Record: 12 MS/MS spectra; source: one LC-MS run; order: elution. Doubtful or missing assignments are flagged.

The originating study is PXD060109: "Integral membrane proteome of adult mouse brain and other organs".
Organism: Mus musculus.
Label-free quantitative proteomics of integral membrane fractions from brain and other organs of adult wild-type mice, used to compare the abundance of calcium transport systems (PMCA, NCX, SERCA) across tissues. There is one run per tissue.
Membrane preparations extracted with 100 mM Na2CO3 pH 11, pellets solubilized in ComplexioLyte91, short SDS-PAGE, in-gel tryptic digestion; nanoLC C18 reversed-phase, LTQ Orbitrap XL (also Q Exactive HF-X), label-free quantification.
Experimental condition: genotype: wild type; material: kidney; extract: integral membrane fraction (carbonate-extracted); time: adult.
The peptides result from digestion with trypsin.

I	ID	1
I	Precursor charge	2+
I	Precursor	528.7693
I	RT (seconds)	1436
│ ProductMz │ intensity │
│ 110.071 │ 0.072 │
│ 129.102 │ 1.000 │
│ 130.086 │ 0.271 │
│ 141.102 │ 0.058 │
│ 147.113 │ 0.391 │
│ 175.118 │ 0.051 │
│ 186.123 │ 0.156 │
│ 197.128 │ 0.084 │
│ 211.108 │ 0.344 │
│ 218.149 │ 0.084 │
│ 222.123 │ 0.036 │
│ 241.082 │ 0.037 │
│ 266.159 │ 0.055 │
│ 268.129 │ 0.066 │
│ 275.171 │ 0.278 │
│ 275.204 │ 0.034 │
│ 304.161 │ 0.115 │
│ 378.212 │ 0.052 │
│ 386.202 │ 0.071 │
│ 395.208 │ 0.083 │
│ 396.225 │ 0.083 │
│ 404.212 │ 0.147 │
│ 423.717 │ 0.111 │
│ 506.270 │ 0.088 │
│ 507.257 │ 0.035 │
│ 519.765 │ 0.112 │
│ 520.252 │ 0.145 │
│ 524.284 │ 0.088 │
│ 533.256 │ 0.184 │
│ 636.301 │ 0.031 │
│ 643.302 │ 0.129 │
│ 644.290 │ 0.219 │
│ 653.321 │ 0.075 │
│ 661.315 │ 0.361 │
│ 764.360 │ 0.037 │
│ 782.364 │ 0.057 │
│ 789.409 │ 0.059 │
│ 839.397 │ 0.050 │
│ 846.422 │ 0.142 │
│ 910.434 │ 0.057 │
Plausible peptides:
1) IN[Ammonia-loss]GKQEEGAK - 0.75
Marked peaks: [(129.10, "y1-H2O+"), (147.11, "y1+"), (661.32, "y6+"), (211.11, "b2+"), (275.17, "y3+"), (130.09, "y1-NH3+"), (644.29, "y6-NH3+"), (533.26, "y5+"), (186.12, "internal-GK"), (404.21, "y4+"), (520.25, "precursor-NH3++"), (846.42, "y8+"), (643.30, "y6-H2O+"), (519.77, "precursor-H2O++"), (423.72, "y8++"), (524.28, "b5+"), (506.27, "b5-H2O+"), (218.15, "y2+"), (396.23, "b4+"), (395.21, "y7++"), (653.32, "b6+"), (386.20, "y4-H2O+"), (268.13, "b3+"), (789.41, "y7+"), (782.36, "b7+"), (910.43, "b9+"), (378.21, "b4-H2O+"), (839.40, "b8+"), (764.36, "b7-H2O+"), (507.26, "b5-NH3+"), (636.30, "b6-NH3+")]

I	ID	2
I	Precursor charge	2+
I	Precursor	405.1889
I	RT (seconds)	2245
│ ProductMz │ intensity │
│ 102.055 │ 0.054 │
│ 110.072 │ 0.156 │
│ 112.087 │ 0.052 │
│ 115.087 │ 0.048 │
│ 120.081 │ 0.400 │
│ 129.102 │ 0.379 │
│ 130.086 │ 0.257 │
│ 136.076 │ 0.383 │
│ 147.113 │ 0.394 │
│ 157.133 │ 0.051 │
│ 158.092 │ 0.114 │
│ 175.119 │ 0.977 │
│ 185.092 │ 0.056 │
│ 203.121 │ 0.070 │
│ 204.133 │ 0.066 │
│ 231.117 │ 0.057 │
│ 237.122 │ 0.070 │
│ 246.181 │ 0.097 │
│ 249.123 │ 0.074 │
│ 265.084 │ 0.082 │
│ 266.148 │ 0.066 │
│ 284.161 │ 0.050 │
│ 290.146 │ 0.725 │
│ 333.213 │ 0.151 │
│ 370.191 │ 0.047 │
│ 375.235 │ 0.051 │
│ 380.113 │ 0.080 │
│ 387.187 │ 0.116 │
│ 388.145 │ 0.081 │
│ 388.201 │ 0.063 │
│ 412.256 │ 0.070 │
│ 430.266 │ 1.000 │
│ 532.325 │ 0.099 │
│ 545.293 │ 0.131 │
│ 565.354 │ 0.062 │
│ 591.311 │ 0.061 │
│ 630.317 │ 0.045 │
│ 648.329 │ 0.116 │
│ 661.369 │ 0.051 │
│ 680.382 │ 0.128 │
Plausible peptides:
1) LC[Trioxidation]DPSVK - 0.70
2) IC[Trioxidation]DPSVK - 0.20
Marked peaks under the best match: [(430.27, "y4+"), (147.11, "y1+"), (129.10, "y1-H2O+"), (130.09, "y1-NH3+"), (333.21, "y3+"), (545.29, "y5+"), (246.18, "y2+"), (265.08, "b2+"), (380.11, "b3+"), (412.26, "y4-H2O+"), (266.15, "internal-PSV-H2O"), (284.16, "internal-PSV")]

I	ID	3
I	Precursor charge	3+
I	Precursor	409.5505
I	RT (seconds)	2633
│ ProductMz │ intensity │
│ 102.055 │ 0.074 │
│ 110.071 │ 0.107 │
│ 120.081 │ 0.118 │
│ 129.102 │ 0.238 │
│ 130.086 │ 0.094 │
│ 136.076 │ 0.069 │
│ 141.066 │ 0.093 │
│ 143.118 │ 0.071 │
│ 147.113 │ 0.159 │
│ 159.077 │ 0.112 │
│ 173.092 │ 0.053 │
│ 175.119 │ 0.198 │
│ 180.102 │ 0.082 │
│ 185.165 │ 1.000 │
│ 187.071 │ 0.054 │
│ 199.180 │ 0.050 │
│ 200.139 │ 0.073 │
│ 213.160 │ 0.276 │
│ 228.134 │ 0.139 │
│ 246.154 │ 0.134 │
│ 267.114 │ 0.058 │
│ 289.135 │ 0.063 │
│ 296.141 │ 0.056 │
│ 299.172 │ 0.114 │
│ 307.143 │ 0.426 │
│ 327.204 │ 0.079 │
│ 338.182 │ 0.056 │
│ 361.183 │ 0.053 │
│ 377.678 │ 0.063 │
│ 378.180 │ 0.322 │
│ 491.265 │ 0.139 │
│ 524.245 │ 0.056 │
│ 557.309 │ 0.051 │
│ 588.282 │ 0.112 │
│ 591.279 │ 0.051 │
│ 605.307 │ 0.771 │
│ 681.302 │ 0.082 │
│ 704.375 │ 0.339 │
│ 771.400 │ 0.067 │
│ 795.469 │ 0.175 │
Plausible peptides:
1) GEGLVLEH[Carbamidomethyl]STK - 0.30
2) GEGLVLE[Carbamidomethyl]HSTK - 0.05
Marked peaks under the best match: [(129.10, "y1-H2O+"), (147.11, "y1+"), (159.08, "a2+"), (110.07, "immonium H"), (130.09, "y1-NH3+"), (102.06, "immonium E"), (771.40, "y6+"), (187.07, "b2+")]

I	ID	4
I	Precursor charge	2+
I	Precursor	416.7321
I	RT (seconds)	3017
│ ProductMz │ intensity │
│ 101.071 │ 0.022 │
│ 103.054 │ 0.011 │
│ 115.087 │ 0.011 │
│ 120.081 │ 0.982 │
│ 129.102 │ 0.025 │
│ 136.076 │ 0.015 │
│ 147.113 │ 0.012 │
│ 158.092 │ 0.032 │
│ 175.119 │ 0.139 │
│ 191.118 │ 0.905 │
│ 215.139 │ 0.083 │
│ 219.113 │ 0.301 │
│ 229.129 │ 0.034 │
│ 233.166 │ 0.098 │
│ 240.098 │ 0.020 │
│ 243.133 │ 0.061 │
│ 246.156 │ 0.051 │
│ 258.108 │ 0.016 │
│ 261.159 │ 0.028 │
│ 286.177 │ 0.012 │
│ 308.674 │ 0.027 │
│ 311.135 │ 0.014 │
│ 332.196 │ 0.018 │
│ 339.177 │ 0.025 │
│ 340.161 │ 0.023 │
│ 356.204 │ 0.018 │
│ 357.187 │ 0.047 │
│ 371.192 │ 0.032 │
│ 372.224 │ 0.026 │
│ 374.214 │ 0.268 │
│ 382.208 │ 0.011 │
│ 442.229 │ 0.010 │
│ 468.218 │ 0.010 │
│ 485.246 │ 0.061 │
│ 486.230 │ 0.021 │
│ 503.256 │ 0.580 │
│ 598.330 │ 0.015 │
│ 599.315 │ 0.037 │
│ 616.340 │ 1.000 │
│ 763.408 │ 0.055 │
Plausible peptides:
1) AERELSK - 0.35
Marked peaks: [(357.19, "b3+"), (599.32, "b5+"), (339.18, "b3-H2O+"), (129.10, "y1-H2O+"), (340.16, "b3-NH3+"), (486.23, "b4+"), (147.11, "y1+"), (468.22, "b4-H2O+")]

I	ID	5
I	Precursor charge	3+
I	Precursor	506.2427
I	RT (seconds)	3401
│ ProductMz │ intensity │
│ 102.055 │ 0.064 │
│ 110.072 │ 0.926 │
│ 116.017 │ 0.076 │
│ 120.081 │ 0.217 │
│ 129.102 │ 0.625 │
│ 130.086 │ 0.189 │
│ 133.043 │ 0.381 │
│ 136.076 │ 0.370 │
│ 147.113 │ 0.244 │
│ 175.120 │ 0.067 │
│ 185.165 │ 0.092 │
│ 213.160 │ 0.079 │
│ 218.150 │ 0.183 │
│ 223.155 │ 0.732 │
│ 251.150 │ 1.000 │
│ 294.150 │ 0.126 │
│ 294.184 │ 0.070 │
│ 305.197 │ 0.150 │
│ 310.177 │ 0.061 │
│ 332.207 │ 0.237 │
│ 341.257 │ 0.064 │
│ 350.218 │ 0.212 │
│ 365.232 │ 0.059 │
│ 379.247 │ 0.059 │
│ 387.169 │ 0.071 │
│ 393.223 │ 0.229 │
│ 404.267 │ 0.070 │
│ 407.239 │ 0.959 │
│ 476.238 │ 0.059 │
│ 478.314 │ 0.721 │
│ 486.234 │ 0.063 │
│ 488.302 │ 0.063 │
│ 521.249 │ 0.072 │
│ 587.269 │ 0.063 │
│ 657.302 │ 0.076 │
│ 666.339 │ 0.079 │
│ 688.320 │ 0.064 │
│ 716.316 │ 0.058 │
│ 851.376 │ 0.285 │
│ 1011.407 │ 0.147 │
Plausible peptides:
1) HLVGVC[Carbamidomethyl]YT[Dehydrated]EEEAK - 0.45
2) HLVGVC[Carbamidomethyl]YTE[Dehydrated]EEAK - 0.35
Marked peaks under the best match: [(251.15, "b2+"), (407.24, "b4+"), (110.07, "immonium H"), (223.16, "a2+"), (129.10, "y1-H2O+"), (133.04, "immonium C(cam)"), (136.08, "immonium Y"), (851.38, "y7+"), (147.11, "y1+"), (332.21, "b3-H2O+"), (350.22, "b3+"), (130.09, "y1-NH3+"), (218.15, "y2+"), (1011.41, "y8+"), (185.17, "internal-LV-CO"), (666.34, "b6+"), (213.16, "internal-LV"), (521.25, "b9++"), (688.32, "y6+"), (102.06, "immonium E"), (488.30, "b5-H2O+"), (587.27, "y5-H2O+"), (476.24, "y4+"), (379.25, "a4+")]

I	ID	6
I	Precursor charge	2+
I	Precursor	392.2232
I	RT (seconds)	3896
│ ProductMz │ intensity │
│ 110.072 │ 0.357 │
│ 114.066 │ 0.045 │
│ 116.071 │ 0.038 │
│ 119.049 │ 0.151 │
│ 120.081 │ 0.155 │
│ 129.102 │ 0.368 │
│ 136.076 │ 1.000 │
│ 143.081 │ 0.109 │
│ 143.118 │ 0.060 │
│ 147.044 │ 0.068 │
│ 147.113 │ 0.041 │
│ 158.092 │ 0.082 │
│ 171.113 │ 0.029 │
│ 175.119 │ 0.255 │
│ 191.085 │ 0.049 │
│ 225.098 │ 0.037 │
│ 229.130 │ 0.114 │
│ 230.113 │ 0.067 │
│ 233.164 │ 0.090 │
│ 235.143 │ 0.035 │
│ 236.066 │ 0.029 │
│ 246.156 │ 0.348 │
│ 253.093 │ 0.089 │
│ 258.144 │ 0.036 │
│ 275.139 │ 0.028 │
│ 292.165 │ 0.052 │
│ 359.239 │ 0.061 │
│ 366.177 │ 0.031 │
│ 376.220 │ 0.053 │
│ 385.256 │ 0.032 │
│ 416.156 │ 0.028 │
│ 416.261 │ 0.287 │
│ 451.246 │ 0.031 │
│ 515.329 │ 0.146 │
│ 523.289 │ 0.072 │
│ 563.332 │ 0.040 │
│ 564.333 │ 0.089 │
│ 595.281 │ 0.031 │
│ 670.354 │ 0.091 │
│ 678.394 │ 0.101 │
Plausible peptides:
1) LFFTAGK - 0.85
Marked peaks: [(129.10, "y1-H2O+"), (120.08, "immonium F"), (670.35, "y6+"), (233.16, "a2+"), (523.29, "y5+"), (376.22, "y4+"), (147.11, "y1+"), (258.14, "y3-NH3+")]

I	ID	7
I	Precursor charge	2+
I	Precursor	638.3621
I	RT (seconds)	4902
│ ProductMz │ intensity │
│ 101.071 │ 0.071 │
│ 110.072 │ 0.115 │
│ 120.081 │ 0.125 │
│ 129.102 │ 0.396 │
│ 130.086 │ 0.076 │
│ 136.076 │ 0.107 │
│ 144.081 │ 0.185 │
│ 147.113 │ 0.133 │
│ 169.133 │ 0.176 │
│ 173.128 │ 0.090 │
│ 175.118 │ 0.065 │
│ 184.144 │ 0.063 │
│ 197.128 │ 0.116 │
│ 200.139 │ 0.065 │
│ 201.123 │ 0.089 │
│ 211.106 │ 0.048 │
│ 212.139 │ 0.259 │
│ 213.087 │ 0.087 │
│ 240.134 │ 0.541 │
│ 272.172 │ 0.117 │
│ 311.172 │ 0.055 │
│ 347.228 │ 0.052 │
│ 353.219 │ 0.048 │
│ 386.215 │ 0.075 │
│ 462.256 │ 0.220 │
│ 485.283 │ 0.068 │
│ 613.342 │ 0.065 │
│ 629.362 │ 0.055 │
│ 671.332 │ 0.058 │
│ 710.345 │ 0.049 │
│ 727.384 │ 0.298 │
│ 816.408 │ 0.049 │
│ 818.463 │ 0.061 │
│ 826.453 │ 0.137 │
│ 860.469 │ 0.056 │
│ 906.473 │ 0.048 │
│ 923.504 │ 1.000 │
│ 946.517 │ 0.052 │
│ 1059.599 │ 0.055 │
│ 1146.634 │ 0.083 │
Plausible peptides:
1) KSLQETIQSLK picked at isotope +1 - 0.35
2) KSLQ[Deamidated]ETIQSLK - 0.10
Marked peaks under the best match: [(129.10, "y1-H2O+"), (147.11, "y1+"), (1146.63, "y10+"), (130.09, "y1-NH3+"), (101.07, "immonium Q"), (818.46, "y7+"), (1059.60, "y9+"), (347.23, "y3+"), (946.52, "y8+")]

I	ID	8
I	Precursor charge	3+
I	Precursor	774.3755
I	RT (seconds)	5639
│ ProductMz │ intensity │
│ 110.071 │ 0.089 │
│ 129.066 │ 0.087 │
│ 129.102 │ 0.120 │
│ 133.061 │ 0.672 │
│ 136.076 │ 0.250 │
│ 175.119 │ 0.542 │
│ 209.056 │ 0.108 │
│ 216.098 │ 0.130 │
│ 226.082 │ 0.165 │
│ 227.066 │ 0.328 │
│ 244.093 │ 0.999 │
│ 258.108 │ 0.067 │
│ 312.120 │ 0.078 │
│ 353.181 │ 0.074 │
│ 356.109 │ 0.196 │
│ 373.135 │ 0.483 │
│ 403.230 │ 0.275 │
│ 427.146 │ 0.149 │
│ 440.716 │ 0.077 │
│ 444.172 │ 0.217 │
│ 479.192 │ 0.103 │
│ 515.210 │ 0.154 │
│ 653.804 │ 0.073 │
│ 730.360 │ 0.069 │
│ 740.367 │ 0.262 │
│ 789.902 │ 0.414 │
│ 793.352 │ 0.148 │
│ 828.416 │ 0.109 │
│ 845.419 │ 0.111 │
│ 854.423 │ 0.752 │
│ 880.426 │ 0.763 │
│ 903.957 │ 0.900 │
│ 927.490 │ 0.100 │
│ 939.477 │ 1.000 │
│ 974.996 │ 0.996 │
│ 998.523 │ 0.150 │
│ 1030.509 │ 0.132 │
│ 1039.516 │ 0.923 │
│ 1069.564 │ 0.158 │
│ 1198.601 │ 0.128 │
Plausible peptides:
1) DQEAAVEVSQLRDPQHDLDR - 0.99
Marked peaks: [(939.48, "y16++"), (244.09, "b2+"), (975.00, "y17++"), (1039.52, "y18++"), (903.96, "y15++"), (880.43, "y7+"), (854.42, "y14++"), (175.12, "y1+"), (373.14, "b3+"), (789.90, "y13++"), (227.07, "b2-NH3+"), (403.23, "y3+"), (740.37, "y12++"), (444.17, "b4+"), (356.11, "b3-NH3+"), (226.08, "b2-H2O+"), (515.21, "b5+"), (427.15, "b4-NH3+"), (1030.51, "y18-H2O++"), (216.10, "a2+"), (845.42, "y14-H2O++"), (110.07, "immonium H"), (440.72, "y7++"), (258.11, "internal-QE")]

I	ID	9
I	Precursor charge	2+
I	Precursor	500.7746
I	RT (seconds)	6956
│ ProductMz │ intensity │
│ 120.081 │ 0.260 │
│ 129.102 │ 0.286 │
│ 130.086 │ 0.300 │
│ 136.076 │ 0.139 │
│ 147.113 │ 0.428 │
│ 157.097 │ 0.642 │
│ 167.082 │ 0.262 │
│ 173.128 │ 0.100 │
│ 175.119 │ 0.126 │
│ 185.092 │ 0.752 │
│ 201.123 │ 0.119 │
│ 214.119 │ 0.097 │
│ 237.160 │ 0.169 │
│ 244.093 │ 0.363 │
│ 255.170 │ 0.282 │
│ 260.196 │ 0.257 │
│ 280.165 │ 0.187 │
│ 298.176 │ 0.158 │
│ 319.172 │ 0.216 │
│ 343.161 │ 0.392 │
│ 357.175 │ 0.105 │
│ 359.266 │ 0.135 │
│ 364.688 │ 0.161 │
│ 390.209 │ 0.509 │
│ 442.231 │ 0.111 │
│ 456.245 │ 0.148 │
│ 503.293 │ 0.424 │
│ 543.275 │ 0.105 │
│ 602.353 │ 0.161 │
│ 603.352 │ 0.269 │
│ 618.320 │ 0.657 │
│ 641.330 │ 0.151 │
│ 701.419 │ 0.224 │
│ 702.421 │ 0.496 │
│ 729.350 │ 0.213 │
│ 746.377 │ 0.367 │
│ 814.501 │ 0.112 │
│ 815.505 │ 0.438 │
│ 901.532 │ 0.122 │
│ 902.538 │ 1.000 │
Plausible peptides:
1) [Formyl]-ILQDIASGR - 0.85
Marked peaks: [(618.32, "y6+"), (390.21, "y4+"), (503.29, "y5+"), (746.38, "y7+"), (255.17, "b2+"), (319.17, "y3+"), (729.35, "y7-NH3+"), (237.16, "b2-H2O+"), (364.69, "y7-H2O++"), (175.12, "y1+"), (357.18, "internal-LQD")]

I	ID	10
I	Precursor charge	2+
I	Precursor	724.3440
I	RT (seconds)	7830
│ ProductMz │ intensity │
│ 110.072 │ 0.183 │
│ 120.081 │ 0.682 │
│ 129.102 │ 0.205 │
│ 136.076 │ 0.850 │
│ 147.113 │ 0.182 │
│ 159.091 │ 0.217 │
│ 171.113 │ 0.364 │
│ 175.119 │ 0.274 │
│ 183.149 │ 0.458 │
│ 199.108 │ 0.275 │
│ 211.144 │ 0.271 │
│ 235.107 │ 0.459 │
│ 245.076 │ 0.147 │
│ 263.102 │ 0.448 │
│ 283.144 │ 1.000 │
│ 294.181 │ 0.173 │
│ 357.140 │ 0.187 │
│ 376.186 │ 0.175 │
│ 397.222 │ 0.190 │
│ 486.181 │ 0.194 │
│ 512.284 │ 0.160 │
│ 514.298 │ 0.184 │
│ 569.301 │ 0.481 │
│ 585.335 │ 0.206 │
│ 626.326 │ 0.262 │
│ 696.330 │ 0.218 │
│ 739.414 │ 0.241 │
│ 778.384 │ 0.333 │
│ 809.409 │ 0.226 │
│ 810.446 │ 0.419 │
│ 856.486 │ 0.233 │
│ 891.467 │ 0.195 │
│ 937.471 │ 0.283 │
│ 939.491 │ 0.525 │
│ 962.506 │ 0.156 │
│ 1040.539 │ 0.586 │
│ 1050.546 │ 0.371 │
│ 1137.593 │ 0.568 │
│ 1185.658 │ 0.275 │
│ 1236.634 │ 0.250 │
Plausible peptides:
1) [Formyl]-NVDEAINFINDR - 0.40
Marked peaks: [(120.08, "immonium F"), (778.38, "y6+"), (175.12, "y1+"), (891.47, "y7+"), (486.18, "b4+"), (357.14, "b3+"), (962.51, "y8+")]

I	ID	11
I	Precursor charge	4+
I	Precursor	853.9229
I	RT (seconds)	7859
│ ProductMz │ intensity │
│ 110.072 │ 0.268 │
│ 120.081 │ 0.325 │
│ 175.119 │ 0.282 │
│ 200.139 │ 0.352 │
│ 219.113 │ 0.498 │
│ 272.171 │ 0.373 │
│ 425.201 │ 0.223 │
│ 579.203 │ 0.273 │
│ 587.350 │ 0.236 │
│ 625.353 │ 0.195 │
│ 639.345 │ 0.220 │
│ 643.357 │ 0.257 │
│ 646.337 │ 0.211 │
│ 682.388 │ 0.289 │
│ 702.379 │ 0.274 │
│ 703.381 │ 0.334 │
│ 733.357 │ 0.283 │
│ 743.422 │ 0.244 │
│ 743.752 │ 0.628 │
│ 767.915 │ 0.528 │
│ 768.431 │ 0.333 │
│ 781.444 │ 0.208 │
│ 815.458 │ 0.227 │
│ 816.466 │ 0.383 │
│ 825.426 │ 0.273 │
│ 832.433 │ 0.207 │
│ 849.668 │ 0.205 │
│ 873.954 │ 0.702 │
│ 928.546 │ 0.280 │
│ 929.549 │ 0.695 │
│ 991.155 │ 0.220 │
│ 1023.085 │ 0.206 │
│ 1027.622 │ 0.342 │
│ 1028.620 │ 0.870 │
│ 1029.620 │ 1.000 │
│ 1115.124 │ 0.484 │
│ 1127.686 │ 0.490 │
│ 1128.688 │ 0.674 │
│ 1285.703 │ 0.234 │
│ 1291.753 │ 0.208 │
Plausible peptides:
1) QVDVLIDTC[Carbamidomethyl]HGEDALPN[Deamidated]GLDVTFEVTELRR - 0.40
Marked peaks: [(873.95, "y15++"), (767.92, "y13++"), (200.14, "a2+"), (120.08, "immonium F"), (175.12, "y1+"), (825.43, "y14++"), (110.07, "immonium H"), (425.20, "b4-NH3+"), (991.16, "y26+++"), (849.67, "precursor-NH3++++"), (625.35, "y10++")]

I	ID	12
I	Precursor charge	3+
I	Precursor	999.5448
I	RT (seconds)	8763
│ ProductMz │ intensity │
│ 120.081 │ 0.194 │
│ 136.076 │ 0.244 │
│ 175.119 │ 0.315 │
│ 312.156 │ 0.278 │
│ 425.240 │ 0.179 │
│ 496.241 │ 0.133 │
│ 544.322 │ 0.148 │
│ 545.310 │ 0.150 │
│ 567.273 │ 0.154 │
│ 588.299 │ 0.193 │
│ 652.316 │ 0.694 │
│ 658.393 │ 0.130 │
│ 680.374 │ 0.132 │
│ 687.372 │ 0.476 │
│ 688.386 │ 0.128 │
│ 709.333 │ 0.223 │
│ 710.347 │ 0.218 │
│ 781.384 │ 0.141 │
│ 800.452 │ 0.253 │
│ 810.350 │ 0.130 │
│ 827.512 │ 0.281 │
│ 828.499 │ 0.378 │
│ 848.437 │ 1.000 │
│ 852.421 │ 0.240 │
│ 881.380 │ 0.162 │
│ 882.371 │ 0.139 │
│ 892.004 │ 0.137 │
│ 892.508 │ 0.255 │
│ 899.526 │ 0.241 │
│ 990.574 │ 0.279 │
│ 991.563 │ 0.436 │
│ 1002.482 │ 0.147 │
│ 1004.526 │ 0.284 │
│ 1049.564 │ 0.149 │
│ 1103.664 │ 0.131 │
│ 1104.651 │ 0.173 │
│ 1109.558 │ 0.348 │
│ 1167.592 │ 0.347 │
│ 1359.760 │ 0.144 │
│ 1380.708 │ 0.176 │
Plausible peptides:
1) IVPVDIYVPGC[Carbamidomethyl]PPTAEALLYGILQLQ[Deamidated]R - 0.60
2) IVPVDIYVPGC[Carbamidomethyl]PPTAEALLYGILQ[Deamidated]LQR - 0.30
Marked peaks under the best match: [(687.37, "internal-PVDIYV"), (991.56, "y8+"), (828.50, "y7+"), (175.12, "y1+"), (312.16, "internal-PVD"), (892.51, "y16++"), (800.45, "b7+"), (136.08, "immonium Y"), (899.53, "b8+"), (425.24, "internal-PVDI"), (1104.65, "y9+"), (545.31, "y4+"), (1049.56, "y19++"), (544.32, "y9-NH3++"), (496.24, "internal-PPTAE"), (658.39, "y5+")]